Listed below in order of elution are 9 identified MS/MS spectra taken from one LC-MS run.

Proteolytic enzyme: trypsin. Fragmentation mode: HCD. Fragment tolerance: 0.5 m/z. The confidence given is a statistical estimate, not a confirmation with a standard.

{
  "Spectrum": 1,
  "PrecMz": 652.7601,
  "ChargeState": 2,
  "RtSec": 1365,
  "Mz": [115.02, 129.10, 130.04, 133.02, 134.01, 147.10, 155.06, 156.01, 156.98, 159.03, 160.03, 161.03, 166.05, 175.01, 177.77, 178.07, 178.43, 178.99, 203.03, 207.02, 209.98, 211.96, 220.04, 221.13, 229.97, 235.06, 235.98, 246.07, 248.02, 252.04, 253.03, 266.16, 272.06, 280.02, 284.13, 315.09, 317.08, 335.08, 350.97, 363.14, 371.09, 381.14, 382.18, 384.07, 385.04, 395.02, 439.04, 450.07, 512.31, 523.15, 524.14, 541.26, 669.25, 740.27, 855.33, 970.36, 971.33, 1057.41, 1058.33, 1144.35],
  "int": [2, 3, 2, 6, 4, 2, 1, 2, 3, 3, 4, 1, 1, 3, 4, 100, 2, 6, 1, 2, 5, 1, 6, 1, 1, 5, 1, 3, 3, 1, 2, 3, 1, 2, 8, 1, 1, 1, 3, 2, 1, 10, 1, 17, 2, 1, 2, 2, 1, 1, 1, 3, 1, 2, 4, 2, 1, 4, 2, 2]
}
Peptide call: C[+57.0215]SSDWQC[+57.0215]PHK
Estimated probability: 99%
Alternative assignments: none
Modifications: carbamidomethylation on C1 and carbamidomethylation on C7 | Matched intensity: 22%
Ion assignments: [(381.14, "y3"), (284.13, "y2"), (133.02, "a1"), (220.04, "a2"), (1057.41, "y8"), (855.33, "y6"), (266.16, "y2-18"), (248.02, "b2"), (159.03, "imm. W"), (541.26, "y4"), (129.10, "y1-18"), (450.07, "b4"), (147.10, "y1"), (1058.33, "y8 isotope"), (382.18, "y3 isotope")]

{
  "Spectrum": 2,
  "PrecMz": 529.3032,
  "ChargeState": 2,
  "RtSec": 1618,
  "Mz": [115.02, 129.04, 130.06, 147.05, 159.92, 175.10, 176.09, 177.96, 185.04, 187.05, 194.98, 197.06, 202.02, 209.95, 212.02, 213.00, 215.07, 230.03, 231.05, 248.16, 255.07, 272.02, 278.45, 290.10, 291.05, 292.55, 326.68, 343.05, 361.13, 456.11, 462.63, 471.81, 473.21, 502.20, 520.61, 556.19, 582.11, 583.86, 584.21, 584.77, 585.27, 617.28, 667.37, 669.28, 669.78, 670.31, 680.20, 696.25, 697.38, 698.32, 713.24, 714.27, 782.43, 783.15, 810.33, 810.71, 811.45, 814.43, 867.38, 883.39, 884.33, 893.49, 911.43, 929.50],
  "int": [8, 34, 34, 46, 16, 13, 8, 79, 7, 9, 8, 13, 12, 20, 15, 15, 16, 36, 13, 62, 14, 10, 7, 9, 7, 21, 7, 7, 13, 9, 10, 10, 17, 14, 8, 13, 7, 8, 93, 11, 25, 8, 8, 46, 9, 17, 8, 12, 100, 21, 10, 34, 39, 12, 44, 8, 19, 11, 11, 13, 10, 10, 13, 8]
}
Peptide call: DRSPQILTK
Estimated probability: 99%
Alternative assignments: none
Modifications: none | Matched intensity: 40%
Ion assignments: [(697.38, "b6"), (584.21, "b5"), (248.16, "y2"), (147.05, "y1"), (810.33, "b7"), (129.04, "y1-18"), (698.32, "b6 isotope"), (255.07, "b2-17"), (361.13, "y3"), (911.43, "b8"), (556.19, "a5"), (471.81, "y8^2+"), (272.02, "b2"), (893.49, "b8-18"), (456.11, "b4"), (680.20, "b6-17"), (343.05, "y3-18")]

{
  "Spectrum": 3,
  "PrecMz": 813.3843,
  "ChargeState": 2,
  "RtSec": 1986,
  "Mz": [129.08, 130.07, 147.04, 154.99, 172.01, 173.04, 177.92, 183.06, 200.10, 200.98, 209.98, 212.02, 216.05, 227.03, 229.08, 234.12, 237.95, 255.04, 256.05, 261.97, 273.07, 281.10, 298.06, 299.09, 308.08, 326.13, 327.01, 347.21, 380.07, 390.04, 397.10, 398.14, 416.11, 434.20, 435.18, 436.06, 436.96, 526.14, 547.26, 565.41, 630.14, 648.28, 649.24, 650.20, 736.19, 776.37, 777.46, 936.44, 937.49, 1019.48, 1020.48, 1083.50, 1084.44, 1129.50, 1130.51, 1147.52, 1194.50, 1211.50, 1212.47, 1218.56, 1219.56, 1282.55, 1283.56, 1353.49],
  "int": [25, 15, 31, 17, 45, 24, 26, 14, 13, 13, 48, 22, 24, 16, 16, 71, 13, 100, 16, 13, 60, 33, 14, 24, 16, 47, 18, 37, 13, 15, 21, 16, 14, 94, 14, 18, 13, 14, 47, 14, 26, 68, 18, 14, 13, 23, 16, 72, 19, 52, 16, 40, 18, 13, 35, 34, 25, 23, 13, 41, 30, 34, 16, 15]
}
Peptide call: GNTAAQM[+15.9949]C[+57.0215]QTLSLSK
Estimated probability: 99%
Alternative assignments: none
Modifications: oxidation on M7 and carbamidomethylation on C8 | Matched intensity: 59%
Ion assignments: [(255.04, "b3-18"), (434.20, "y4"), (936.44, "y8"), (234.12, "y2"), (648.28, "y6"), (273.07, "b3"), (326.13, "b4-18"), (547.26, "y5"), (172.01, "b2"), (1083.50, "y9"), (347.21, "y3"), (1282.55, "y11"), (147.04, "y1"), (129.08, "y1-18"), (1194.50, "y10-17"), (216.05, "y2-18"), (1211.50, "y10"), (776.37, "y7"), (397.10, "b5-18"), (937.49, "y8 isotope"), (649.24, "y6 isotope"), (1084.44, "y9 isotope"), (154.99, "b2-17"), (1283.56, "y11 isotope"), (1353.49, "y12"), (435.18, "y4 isotope"), (416.11, "y4-18"), (526.14, "b6-17"), (1212.47, "y10 isotope")]

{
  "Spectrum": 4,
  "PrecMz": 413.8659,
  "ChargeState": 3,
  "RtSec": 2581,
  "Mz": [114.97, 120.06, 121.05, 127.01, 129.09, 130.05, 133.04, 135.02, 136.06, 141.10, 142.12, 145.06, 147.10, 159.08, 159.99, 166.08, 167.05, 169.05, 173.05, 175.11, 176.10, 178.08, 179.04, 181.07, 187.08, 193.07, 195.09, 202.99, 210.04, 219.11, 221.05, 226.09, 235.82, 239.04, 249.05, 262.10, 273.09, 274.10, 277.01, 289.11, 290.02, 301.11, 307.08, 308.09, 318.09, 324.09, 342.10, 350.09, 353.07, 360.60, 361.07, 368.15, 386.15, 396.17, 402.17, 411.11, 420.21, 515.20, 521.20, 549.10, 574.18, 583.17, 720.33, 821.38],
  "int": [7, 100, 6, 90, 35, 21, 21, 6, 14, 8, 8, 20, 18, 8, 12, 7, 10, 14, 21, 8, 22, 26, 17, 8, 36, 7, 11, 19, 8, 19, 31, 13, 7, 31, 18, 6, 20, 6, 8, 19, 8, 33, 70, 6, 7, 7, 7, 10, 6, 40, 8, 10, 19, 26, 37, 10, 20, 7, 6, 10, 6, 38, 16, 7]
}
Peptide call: GDVFTHYIC[+57.0215]K
Estimated probability: 99%
Alternative assignments: none
Modifications: carbamidomethylation on C9 | Matched intensity: 36%
Ion assignments: [(120.06, "imm. F"), (307.08, "y2"), (360.60, "y5^2+"), (583.17, "y4"), (129.09, "y1-18"), (173.05, "b2"), (420.21, "y3"), (145.06, "a2"), (289.11, "y2-18"), (147.10, "y1"), (720.33, "y5"), (136.06, "imm. Y"), (411.11, "y6^2+ or b7^2+"), (821.38, "y6")]

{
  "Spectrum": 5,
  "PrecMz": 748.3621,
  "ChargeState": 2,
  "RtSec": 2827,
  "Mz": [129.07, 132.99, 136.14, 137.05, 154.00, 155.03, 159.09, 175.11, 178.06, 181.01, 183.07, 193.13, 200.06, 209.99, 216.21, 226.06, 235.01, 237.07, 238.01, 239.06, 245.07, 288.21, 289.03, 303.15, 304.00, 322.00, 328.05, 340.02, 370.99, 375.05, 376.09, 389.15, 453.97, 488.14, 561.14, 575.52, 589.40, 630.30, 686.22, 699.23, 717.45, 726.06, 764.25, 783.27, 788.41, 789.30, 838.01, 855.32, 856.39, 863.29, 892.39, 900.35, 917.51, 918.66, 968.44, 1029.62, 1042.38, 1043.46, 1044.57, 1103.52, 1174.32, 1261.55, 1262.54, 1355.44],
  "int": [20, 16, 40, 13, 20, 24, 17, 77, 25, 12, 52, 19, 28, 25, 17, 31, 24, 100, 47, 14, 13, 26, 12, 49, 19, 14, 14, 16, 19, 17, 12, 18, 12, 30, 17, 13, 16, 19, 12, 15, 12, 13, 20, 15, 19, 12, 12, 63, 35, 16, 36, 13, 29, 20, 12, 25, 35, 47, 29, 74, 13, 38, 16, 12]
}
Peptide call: SM[+15.9949]SAWEAQTVTLR
Estimated probability: 99%
Alternative assignments: none
Modifications: oxidation on M2 | Matched intensity: 30%
Ion assignments: [(175.11, "y1"), (1103.52, "y9"), (1261.55, "y11"), (488.14, "y4"), (917.51, "y8"), (288.21, "y2"), (235.01, "b2"), (918.66, "y8 isotope"), (788.41, "y7"), (389.15, "y3"), (159.09, "imm. W"), (375.05, "b4-18"), (561.14, "b5-18"), (589.40, "y5"), (1262.54, "y11 isotope"), (322.00, "b3"), (789.30, "y7 isotope"), (717.45, "y6")]

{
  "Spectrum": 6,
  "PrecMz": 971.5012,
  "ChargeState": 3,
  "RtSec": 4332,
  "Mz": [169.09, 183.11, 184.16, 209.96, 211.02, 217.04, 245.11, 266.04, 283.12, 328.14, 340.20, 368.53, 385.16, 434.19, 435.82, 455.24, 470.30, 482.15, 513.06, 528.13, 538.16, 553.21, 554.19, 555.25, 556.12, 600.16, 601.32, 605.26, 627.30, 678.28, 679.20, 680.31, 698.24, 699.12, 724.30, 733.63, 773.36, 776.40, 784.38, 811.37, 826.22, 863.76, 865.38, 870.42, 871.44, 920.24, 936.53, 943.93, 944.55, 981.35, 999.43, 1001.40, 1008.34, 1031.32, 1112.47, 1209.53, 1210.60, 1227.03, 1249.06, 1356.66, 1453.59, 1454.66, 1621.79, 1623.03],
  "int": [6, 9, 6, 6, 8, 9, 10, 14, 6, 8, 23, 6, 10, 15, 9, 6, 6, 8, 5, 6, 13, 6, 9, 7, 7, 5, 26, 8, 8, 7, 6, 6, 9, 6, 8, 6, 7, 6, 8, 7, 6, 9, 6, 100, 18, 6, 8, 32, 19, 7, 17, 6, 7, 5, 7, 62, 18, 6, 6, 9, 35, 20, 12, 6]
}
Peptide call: EVAGGAAAAAGLSPPAPAPFPLEPGDAAAAAAR
Estimated probability: 90%
Alternative assignments: none
Modifications: none | Matched intensity: 62%
Ion assignments: [(870.42, "y10"), (1209.53, "y13"), (1453.59, "y15"), (943.93, "y20^2+"), (601.32, "y7"), (1454.66, "y15 isotope"), (871.44, "y10 isotope"), (1210.60, "y13 isotope"), (999.43, "y11"), (266.04, "y6^2+"), (538.16, "b7-18"), (1621.79, "y17"), (385.16, "b10^2+"), (698.24, "b9"), (435.82, "y10^2+"), (1356.66, "y14"), (211.02, "b2-18"), (627.30, "b8"), (605.26, "y13^2+"), (811.37, "y17^2+"), (981.35, "y11-18"), (773.36, "y9"), (1112.47, "y12"), (556.12, "b7"), (680.31, "b9-18"), (826.22, "b11")]

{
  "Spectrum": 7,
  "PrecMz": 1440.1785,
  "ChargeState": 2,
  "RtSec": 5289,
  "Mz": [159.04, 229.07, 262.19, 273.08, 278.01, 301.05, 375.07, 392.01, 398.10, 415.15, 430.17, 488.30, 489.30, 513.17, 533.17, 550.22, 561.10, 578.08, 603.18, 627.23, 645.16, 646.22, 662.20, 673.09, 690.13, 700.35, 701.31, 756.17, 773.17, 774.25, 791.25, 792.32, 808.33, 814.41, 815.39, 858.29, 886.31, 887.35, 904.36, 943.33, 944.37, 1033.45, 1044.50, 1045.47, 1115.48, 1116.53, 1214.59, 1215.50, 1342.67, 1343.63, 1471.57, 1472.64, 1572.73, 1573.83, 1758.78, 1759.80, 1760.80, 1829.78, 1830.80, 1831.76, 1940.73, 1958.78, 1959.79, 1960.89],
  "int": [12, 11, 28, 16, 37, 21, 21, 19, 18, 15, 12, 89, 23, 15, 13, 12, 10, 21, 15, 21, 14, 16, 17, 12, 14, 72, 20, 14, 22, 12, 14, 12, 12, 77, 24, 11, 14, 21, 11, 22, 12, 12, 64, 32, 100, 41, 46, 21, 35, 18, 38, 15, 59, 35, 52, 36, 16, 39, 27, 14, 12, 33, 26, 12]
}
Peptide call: YNNWETIEAWTEQVATENPDLISR
Estimated probability: 99%
Alternative assignments: none
Modifications: none | Matched intensity: 78%
Ion assignments: [(1115.48, "y10"), (488.30, "y4"), (814.41, "y7"), (700.35, "y6"), (1044.50, "y9"), (1572.73, "y14"), (1758.78, "y15"), (1214.59, "y11"), (1116.53, "y10 isotope"), (1829.78, "y16"), (1471.57, "y13"), (278.01, "b2"), (1759.80, "y15 isotope"), (1342.67, "y12"), (1573.83, "y14 isotope"), (1958.78, "y17"), (1045.47, "y9 isotope"), (262.19, "y2"), (1830.80, "y16 isotope"), (1959.79, "y17 isotope"), (815.39, "y7 isotope"), (489.30, "y4 isotope"), (943.33, "y8"), (1215.50, "y11 isotope"), (578.08, "b4"), (375.07, "b3-17"), (701.31, "y6 isotope"), (392.01, "b3"), (1343.63, "y12 isotope"), (1472.64, "y13 isotope"), (603.18, "y5"), (690.13, "b5-17"), (791.25, "b6-17"), (808.33, "b6"), (159.04, "imm. W"), (944.37, "y8 isotope"), (550.22, "a4"), (1033.45, "b8-17"), (904.36, "b7-17"), (561.10, "b4-17")]

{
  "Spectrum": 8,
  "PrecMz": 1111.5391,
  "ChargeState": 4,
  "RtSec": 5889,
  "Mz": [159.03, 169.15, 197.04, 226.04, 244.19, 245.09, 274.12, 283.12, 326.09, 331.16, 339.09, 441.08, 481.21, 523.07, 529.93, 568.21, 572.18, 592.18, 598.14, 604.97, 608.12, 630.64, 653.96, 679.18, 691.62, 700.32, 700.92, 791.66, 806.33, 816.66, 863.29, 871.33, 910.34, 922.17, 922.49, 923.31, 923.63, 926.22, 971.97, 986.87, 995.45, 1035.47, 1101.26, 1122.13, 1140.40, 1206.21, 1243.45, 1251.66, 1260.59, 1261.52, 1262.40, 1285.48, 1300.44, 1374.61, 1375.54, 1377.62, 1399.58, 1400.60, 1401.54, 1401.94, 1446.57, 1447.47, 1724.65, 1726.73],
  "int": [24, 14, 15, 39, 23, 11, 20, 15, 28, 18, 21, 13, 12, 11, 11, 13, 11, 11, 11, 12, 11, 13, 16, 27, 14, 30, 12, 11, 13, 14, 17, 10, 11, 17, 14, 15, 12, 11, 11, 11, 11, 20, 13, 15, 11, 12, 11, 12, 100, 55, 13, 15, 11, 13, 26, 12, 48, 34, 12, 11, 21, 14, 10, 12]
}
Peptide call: VGWLVEWHDYNPVEYTAVSVLAGPQWADPQINESNFSPK
Estimated probability: 90%
Alternative assignments: none
Modifications: none | Matched intensity: 48%
Ion assignments: [(1260.59, "y11"), (1261.52, "y11 isotope"), (1399.58, "b11"), (226.04, "y2-18"), (1400.60, "b11 isotope"), (700.32, "b11^2+"), (679.18, "y6"), (1375.54, "y12"), (159.03, "imm. W"), (244.19, "y2"), (1446.57, "y13"), (1035.47, "y9"), (331.16, "y3"), (863.29, "b14^2+"), (1285.48, "b10"), (922.49, "y8"), (1447.47, "y13 isotope"), (592.18, "y5"), (1724.65, "b14")]

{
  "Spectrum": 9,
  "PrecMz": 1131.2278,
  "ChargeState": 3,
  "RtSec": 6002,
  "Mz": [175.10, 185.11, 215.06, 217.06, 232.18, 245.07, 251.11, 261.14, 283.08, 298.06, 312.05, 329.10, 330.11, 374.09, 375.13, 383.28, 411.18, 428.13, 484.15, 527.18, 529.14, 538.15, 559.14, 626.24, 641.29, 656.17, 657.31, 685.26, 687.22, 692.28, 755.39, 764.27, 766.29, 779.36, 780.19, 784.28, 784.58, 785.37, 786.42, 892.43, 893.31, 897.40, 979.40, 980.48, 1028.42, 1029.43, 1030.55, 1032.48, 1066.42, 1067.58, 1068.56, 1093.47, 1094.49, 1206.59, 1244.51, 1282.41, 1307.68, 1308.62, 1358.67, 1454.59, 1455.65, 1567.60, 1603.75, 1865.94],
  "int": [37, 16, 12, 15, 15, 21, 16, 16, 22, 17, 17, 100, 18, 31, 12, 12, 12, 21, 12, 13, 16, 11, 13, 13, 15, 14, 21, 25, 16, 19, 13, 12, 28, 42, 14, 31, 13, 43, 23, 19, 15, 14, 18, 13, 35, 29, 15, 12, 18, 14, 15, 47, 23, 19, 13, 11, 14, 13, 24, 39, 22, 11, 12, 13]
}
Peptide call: GSQYC[+57.0215]VSC[+57.0215]SAVNTLPSIIFTINSISYTVPGR
Estimated probability: 99%
Alternative assignments: none
Modifications: carbamidomethylation on C5 and carbamidomethylation on C8 | Matched intensity: 48%
Ion assignments: [(329.10, "y3"), (1093.47, "y10"), (779.36, "y7"), (1454.59, "y13"), (175.10, "y1"), (784.28, "y14^2+"), (1094.49, "y10 isotope"), (1455.65, "y13 isotope"), (657.31, "b12^2+"), (428.13, "y4"), (245.07, "a3"), (892.43, "y8"), (1206.59, "y11"), (692.28, "y6"), (979.40, "y9"), (312.05, "y3-17"), (529.14, "y5"), (232.18, "y2"), (780.19, "y7 isotope"), (1307.68, "y12"), (1308.62, "y12 isotope"), (980.48, "y9 isotope"), (411.18, "y4-17"), (215.06, "y2-17 or y4^2+"), (764.27, "b7-18 or b14^2+")]